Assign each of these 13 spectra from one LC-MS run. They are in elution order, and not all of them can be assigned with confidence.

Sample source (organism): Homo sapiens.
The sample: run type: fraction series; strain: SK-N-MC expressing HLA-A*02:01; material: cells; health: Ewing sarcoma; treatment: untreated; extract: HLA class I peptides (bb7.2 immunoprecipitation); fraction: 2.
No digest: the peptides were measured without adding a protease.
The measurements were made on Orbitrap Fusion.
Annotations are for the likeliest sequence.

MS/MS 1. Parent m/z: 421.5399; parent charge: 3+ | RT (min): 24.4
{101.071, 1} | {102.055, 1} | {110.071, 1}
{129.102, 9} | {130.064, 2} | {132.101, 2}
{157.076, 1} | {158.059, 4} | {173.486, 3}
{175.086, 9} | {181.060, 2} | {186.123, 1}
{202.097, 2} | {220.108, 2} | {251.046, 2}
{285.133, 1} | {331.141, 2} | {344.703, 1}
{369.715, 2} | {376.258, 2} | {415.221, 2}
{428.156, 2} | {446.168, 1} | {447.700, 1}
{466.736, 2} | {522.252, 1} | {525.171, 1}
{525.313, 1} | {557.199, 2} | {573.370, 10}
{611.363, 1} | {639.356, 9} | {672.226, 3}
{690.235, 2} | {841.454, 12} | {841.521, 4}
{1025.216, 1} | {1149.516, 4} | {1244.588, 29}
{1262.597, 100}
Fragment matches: -
Potential peptides: unknown
Observed mass: 1261.598 Da

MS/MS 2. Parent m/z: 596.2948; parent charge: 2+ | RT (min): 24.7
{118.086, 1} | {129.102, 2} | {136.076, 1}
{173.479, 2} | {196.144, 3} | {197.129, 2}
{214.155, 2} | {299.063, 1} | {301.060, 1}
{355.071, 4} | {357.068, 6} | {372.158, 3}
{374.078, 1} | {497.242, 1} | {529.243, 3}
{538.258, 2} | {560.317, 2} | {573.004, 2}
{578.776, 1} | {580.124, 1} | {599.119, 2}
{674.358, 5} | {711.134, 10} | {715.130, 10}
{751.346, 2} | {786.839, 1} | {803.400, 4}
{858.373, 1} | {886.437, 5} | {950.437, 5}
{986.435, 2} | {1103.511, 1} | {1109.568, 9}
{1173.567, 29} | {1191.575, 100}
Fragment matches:
| m/z | ion |
|---|---|
| 118.086 | y1 |
| 214.155 | a2 |
| 372.158 | b3-17 |
| 529.243 | b9-17^2 |
| 560.317 | y5 |
| 674.358 | y6 |
| 803.400 | y7 |
| 858.373 | b7-17 |
| 886.437 | y8-64 |
| 950.437 | y8 |
| 986.435 | b8-17 |
| 1191.575 | precursor |
Potential peptides:
- QLM[Oxidation]ENSRQAV | 90%
Calculated mass: 1190.5714 Da
Matched intensity: 59%
From protein: PALM2-AKAP2 fusion protein (PALM2AKAP2, Q9Y2D5)
Observed mass: 1190.575 Da

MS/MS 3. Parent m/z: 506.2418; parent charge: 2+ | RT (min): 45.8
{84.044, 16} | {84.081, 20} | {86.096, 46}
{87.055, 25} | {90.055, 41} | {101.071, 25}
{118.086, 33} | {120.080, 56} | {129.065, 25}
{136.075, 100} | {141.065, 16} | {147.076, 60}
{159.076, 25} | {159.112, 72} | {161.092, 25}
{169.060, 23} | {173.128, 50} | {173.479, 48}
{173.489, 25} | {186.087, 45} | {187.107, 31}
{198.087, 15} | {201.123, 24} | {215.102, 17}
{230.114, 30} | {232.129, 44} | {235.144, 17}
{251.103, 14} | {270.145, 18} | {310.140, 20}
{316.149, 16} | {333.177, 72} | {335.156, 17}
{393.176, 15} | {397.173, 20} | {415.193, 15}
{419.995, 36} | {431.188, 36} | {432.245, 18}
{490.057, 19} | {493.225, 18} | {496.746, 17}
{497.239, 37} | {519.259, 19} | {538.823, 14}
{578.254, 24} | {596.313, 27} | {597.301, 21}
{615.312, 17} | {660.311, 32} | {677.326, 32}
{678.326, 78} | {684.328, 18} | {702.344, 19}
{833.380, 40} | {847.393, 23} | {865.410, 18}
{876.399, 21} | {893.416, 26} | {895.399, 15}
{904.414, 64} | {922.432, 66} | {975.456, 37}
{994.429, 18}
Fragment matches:
| m/z | ion |
|---|---|
| 84.044 | imm(Q-17) |
| 90.055 | y1 |
| 101.071 | imm(Q) |
| 120.080 | imm(F) |
| 159.112 | a2 |
| 161.092 | y2 |
| 187.107 | b2 |
| 230.114 | y3-18 |
| 335.156 | y4 |
| 493.225 | y6 |
| 497.239 | precursor-18^2 |
| 519.259 | b5 |
| 677.326 | b7 |
| 833.380 | b9-18 |
| 904.414 | b10-18 |
| 922.432 | b10 |
Potential peptides:
- SVFGQSASSAA | 80%
- another sequence or form | 20%
Observed mass: 1010.469 Da
Probable second peptide in the scan: GQTQYVTNV [z=2] - y1 118.086, b2 186.087, y2 232.129, y3 333.177, b4 415.193, y4 432.245, b5 578.254

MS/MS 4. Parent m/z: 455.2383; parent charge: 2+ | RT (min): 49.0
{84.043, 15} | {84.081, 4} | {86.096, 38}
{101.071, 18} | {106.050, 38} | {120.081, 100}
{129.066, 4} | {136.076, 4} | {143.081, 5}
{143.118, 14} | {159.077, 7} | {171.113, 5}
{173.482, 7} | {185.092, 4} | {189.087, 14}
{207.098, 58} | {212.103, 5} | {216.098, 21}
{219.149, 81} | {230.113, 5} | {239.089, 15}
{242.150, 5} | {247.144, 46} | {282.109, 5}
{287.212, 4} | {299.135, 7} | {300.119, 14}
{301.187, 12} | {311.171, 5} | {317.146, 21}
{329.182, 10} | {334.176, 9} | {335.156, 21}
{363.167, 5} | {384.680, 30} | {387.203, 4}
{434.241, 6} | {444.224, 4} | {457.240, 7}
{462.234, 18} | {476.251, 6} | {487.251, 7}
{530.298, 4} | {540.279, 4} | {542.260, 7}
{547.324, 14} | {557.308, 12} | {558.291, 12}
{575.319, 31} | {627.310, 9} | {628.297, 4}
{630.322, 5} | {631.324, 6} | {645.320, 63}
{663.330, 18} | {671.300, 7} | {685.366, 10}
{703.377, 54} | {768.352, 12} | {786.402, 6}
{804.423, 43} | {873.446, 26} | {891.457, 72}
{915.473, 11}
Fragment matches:
| m/z | ion |
|---|---|
| 86.096 | imm(L/I) |
| 101.071 | imm(Q) |
| 106.050 | y1 |
| 120.081 | imm(F) |
| 129.066 | int. AG |
| 143.118 | int. GI-28 |
| 159.077 | int. SA |
| 171.113 | int. GI |
| 189.087 | y2-18 |
| 207.098 | y2 |
| 212.103 | int. QT-18 |
| 216.098 | int. SAG |
| 219.149 | a2 |
| 230.113 | int. QT |
| 242.150 | int. IQ |
| 247.144 | b2 |
| 317.146 | y3-18 |
| 329.182 | int. SAGI |
| 334.176 | b3 |
| 335.156 | y3 |
| 387.203 | b4-18 |
| 434.241 | a5 |
| 444.224 | b5-18 |
| 462.234 | b5 |
| 487.251 | y5-18 |
| 547.324 | a6 |
| 557.308 | b6-18 |
| 558.291 | y6-18 |
| 575.319 | b6 |
| 645.320 | y7-18 |
| 663.330 | y7 |
| 685.366 | b7-18 |
| 703.377 | b7 |
| 804.423 | b8 |
Potential peptides:
- FVSAGIQTS | 95%
Calculated mass: 908.4603 Da
Matched intensity: 72%
From protein: Probable ATP-dependent RNA helicase DDX5 (DDX5, P17844)
Observed mass: 908.462 Da

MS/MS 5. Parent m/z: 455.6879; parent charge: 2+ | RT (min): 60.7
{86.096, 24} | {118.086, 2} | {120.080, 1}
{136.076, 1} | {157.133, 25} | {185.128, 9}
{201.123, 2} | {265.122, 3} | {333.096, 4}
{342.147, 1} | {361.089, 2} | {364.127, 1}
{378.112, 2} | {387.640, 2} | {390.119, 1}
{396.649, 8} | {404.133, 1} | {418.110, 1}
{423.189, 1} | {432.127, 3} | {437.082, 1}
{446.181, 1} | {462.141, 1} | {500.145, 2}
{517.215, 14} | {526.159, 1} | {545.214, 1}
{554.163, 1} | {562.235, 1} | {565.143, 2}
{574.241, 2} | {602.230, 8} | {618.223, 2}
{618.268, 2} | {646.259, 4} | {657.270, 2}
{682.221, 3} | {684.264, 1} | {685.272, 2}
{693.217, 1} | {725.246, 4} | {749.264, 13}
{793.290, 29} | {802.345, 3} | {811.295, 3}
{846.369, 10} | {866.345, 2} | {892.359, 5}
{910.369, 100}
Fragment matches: -
Potential peptides: not identified
Observed mass: 909.361 Da

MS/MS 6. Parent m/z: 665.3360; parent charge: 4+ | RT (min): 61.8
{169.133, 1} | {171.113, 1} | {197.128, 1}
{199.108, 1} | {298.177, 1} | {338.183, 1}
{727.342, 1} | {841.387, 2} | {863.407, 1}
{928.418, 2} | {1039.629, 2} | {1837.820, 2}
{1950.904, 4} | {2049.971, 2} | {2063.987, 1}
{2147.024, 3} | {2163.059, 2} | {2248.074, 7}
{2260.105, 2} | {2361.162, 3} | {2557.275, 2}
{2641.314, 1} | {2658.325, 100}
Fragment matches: -
Potential peptides: unidentified
Observed mass: 2657.315 Da

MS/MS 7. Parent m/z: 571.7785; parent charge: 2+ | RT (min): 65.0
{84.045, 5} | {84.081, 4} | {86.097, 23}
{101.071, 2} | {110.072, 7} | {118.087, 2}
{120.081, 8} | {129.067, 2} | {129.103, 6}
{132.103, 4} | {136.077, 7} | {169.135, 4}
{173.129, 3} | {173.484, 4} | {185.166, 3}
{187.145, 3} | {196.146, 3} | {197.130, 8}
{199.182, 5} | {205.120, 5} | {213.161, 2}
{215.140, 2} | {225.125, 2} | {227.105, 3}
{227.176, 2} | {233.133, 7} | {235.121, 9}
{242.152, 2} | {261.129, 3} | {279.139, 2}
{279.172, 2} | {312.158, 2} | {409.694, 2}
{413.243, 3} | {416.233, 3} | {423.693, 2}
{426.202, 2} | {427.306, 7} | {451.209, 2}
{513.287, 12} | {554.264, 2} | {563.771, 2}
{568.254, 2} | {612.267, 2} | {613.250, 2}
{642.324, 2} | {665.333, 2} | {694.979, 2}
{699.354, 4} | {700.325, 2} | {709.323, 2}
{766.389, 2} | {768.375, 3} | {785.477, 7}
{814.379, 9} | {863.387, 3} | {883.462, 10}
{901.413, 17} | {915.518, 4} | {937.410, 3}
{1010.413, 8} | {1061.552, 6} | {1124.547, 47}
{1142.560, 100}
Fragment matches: -
Potential peptides: unidentified
Observed mass: 1141.542 Da

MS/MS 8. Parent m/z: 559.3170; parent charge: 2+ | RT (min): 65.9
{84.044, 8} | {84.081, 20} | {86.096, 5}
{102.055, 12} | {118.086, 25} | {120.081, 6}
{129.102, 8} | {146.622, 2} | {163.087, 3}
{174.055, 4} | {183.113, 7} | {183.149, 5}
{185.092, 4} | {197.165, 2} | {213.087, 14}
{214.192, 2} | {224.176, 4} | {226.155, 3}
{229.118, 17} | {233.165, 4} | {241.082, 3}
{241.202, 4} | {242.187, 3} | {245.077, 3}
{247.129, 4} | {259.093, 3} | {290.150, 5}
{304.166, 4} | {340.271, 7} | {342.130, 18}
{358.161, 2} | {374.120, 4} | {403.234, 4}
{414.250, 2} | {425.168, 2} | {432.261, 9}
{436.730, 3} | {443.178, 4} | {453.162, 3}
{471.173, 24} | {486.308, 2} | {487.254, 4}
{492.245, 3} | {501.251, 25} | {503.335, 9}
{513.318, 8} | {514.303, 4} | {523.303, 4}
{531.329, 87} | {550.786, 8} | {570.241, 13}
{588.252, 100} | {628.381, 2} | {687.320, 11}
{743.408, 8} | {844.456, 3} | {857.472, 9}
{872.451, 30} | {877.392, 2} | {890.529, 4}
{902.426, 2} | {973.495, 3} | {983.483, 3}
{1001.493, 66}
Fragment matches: -
Potential peptides: not identified
Observed mass: 1116.619 Da

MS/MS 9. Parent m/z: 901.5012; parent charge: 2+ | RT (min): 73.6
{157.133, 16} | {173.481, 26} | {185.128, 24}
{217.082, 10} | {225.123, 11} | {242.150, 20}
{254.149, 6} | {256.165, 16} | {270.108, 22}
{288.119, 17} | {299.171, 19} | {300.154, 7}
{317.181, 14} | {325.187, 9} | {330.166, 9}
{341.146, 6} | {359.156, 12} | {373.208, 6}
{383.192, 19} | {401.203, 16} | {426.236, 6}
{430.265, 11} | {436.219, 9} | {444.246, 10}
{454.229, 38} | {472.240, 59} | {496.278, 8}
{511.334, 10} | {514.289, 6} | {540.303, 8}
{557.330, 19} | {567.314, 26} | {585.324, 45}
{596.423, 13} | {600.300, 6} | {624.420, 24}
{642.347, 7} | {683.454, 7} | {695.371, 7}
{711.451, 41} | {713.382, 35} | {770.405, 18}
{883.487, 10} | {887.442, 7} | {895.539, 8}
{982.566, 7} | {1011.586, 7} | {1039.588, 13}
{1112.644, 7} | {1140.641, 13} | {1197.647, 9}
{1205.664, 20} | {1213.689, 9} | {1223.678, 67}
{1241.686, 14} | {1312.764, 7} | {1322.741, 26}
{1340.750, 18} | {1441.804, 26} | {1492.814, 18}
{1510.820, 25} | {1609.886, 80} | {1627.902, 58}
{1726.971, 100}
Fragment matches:
| m/z | ion |
|---|---|
| 242.150 | int. LQ |
| 256.165 | y3-18 |
| 359.156 | int. SPSS |
| 426.236 | int. QISP |
| 444.246 | y5-18 |
| 511.334 | b4 |
| 596.423 | a5 |
| 624.420 | b5 |
| 683.454 | a6 |
| 711.451 | b6 |
| 895.539 | b8 |
| 982.566 | b9 |
| 1039.588 | b10 |
| 1112.644 | a11 |
| 1140.641 | b11 |
| 1213.689 | a12 |
| 1223.678 | b12-18 |
| 1241.686 | b12 |
| 1312.764 | a13 |
| 1322.741 | b13-18 |
| 1340.750 | b13 |
| 1441.804 | b14 |
| 1510.820 | b15-18 |
| 1609.886 | b16-18 |
| 1627.902 | b16 |
| 1726.971 | b17 |
Potential peptides:
- RLLQISPSSGTTVTSVVG | 90%
Calculated mass: 1800.9945 Da
Matched intensity: 51%
From protein: Mitogen-activated protein kinase kinase kinase kinase 4 (MAP4K4, O95819)
Observed mass: 1800.988 Da

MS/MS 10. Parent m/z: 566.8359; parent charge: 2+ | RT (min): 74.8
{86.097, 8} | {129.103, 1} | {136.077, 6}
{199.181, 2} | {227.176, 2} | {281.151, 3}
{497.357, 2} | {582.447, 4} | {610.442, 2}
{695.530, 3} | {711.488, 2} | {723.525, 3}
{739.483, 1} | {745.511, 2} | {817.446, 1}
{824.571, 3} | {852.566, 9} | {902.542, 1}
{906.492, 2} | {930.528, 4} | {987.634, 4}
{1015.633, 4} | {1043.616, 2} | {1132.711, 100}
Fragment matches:
| m/z | ion |
|---|---|
| 86.097 | imm(L/I) |
| 136.077 | imm(Y) |
| 199.181 | a2 |
| 227.176 | b2 |
| 817.446 | b7 |
| 906.492 | y8 |
| 930.528 | b8 |
| 1043.616 | b9 |
Potential peptides:
- ILYDPSKIIA | 80%
- another sequence or form | 20%
Observed mass: 1131.657 Da
Probable second peptide in the scan: RVKLILEYV [z=2] - y2 281.151, b4 497.357, b5 610.442, b6 723.525, b7 852.566, b8 1015.633

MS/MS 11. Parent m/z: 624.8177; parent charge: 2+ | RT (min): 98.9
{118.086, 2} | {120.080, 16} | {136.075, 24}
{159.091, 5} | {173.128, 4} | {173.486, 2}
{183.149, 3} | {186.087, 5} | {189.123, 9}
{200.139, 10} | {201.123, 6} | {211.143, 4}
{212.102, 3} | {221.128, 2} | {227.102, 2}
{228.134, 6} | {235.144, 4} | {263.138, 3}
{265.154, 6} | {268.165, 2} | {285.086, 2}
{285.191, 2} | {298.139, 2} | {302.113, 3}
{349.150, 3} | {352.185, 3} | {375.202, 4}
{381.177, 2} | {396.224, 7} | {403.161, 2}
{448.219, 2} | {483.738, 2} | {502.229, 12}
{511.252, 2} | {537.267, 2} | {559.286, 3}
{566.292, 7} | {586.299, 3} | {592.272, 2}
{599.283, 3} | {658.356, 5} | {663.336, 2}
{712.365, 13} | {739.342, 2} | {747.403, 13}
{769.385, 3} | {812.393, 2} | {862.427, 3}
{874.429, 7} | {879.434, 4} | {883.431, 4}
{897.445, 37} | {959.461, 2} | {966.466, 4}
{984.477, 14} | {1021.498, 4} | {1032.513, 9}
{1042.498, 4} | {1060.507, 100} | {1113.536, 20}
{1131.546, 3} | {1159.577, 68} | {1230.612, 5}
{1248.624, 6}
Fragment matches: -
Potential peptides: unidentified
Observed mass: 1247.621 Da
Seems to contain ions of: NIFPNPEATFV [z=2] - y1 118.086, b2 228.134, y2 265.154, b3 375.202, b5 586.299, y6 663.336, b7 812.393, y8 874.429, b8 883.431, b9 984.477, y9 1021.498, b10 1131.546

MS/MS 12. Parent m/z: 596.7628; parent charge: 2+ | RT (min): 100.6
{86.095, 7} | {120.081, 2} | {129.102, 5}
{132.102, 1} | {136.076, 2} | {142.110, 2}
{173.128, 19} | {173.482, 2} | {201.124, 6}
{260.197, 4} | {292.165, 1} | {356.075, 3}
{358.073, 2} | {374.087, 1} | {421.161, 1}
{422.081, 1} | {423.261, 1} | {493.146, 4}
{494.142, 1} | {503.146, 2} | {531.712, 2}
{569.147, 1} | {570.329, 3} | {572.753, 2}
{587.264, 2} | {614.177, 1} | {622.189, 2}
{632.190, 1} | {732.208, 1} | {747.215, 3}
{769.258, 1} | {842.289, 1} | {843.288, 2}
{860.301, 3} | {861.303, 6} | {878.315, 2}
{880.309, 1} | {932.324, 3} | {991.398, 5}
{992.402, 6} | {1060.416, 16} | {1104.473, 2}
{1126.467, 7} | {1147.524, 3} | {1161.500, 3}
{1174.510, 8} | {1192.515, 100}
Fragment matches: -
Potential peptides: not identified
Observed mass: 1191.511 Da

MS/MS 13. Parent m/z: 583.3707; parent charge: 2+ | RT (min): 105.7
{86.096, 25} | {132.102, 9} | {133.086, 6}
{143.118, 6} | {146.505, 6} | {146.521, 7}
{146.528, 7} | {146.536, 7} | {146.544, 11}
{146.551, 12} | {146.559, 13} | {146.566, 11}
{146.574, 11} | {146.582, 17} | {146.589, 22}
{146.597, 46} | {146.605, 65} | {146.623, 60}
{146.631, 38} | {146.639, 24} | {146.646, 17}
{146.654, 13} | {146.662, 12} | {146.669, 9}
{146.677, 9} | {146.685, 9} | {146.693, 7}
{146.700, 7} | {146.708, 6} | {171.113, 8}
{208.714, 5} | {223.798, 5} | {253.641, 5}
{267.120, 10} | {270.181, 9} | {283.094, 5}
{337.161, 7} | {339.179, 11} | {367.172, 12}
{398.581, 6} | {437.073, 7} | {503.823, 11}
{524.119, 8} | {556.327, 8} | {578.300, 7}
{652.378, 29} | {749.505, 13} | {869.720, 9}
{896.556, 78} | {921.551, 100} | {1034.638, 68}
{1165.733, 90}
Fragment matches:
| m/z | ion |
|---|---|
| 86.096 | imm(L/I) |
| 132.102 | y1 |
| 143.118 | a2 |
| 171.113 | b2 |
| 270.181 | b3 |
| 652.378 | int. PRLLGD |
| 749.505 | b7 |
| 896.556 | y8 |
| 921.551 | b9 |
| 1034.638 | b10 |
| 1165.733 | precursor |
Potential peptides:
- GLVPRLLGDIL | 80%
- another sequence or form | 20%
Observed mass: 1164.727 Da